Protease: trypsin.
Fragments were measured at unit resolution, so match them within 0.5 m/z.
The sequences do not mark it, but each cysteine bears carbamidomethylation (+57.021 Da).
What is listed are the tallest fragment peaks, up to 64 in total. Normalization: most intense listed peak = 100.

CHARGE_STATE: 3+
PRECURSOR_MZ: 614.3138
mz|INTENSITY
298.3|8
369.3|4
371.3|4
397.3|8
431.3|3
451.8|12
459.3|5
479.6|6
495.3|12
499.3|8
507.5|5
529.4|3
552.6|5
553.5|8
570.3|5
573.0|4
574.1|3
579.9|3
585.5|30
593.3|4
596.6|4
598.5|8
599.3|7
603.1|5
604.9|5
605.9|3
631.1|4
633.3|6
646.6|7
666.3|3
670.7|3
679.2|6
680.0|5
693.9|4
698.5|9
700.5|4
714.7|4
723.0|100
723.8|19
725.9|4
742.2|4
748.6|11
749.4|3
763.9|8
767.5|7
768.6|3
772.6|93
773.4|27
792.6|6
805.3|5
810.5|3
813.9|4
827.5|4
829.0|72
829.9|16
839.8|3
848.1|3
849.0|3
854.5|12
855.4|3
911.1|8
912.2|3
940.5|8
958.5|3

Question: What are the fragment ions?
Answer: 698.5 (y6); 827.5 (y7); 723.0 (y12^2+); 772.6 (y13^2+); 829.0 (y14^2+); 298.3 (b3); 397.3 (b4); 585.5 (y15^3+ or a6)

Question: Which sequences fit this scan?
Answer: SPIVSETNWEVAHMIK, 99%

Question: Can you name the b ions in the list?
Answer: b3 and b4.

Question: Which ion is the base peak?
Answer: Ion y12^2+ is the peak at m/z 723.0: the last 12 residues (SETNWEVAHMIK), charge 2+.

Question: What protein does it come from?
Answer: Proteasome subunit beta type-4 (CGI_10014715, K1QBG8), residues 241 to 256; the same sequence is also encoded elsewhere (other genes: 4).

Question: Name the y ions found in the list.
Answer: y6, y7, y12, y13 and y14.